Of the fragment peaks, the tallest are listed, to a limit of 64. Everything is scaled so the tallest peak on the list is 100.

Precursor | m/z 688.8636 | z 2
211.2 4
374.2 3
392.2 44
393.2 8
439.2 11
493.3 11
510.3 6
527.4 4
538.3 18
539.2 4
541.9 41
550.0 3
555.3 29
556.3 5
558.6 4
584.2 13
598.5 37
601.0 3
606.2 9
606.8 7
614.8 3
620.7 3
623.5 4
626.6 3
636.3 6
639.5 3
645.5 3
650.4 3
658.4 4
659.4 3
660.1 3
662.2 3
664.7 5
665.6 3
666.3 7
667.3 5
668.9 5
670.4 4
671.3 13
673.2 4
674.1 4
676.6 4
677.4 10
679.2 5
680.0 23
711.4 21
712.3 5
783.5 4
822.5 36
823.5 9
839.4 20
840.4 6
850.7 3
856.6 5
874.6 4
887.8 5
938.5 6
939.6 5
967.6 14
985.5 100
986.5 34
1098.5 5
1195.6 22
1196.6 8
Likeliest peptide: [-17.0265]-QVLDVQRYPLY
Confidence in the match: confident, 99%
Calculated mass: 1375.7136 Da; Precursor mass error: -0.7 ppm; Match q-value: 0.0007; From protein: Beta-1,4-galactosyltransferase 1 (B4GALT1, P15291); Residues: 377-387
Annotated peaks: 392.2 = y3, 555.3 = y4, 711.4 = y5, 839.4 = y6, 938.5 = y7, 527.4 = y8++, 584.2 = y9++, 211.2 = b2, 439.2 = b4, 538.3 = b5, 666.3 = b6, 822.5 = b7, 985.5 = b8, 493.3 = b8++, 541.9 = b9++, 1195.6 = b10, 598.5 = b10++, 374.2 = y3-H2O, 967.6 = b8-H2O, 510.3 = a5, 680.0 = prec-H2O++, 393.2 = y3 iso1, 539.2 = b5 iso1, 556.3 = y4 iso1, 712.3 = y5 iso1, 823.5 = b7 iso1, 840.4 = y6 iso1, 939.6 = y7 iso1, 986.5 = b8 iso1, 1196.6 = b10 iso1

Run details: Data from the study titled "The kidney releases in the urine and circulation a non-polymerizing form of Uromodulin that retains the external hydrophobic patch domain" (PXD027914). Biological source: Homo sapiens. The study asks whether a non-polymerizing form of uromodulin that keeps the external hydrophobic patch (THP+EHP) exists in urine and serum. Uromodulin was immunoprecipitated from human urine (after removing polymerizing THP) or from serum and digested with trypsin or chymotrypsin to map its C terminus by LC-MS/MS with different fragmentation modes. Recorded for this sample: method: Orbitrap Fusion Lumos, chymotrypsin digest, CID. Enzyme used for proteolysis: chymotrypsin. Fragmentation mode: CID. The fragment scans are low resolution (about ±0.5 m/z).